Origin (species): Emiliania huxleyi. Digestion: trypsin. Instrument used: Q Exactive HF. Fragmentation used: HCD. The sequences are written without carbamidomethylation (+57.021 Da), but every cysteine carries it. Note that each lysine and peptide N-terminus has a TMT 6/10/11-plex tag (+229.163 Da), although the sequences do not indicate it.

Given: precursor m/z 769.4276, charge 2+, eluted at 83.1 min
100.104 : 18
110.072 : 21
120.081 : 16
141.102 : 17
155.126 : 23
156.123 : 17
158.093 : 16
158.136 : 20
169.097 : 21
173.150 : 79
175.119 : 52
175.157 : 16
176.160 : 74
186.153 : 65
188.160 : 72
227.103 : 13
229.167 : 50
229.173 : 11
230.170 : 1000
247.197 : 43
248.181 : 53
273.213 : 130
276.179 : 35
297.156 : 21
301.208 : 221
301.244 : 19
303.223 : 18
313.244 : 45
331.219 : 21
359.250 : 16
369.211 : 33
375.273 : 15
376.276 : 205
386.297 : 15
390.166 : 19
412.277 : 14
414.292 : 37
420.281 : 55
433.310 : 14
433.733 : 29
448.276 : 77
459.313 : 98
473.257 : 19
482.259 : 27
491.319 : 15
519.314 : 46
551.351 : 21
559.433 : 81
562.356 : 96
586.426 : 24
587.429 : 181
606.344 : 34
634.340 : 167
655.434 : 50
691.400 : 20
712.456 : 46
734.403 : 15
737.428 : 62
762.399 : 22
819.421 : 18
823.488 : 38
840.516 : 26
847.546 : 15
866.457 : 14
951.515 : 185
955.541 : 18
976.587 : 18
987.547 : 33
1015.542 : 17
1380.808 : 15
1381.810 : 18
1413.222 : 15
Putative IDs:
  AFADQGPVM[Oxidation]K | almost certain
Modifications: oxidation on M9
Molecular formula: C63[13C]8H114N14[15N]2O19S
Species: Emiliania huxleyi
Neutral mass: 1536.841 Da
Order not fixed by the main ion series: P7-V8
What each peak is:
376.276	y1
301.208	b1
448.276	b2
519.314	b3
634.340	b4
762.399	b5
819.421	b6
1015.542	b8
359.250	y1-NH3
459.313	y2-CH4SO
655.434	y4-CH4SO
712.456	y5-CH4SO
840.516	y6-CH4SO
955.541	y7-CH4SO
273.213	a1
420.281	a2
491.319	a3
606.344	a4
734.403	a5
987.547	a8
737.428	p-CH4SO^2
120.081	imm(F)
230.170	whole tag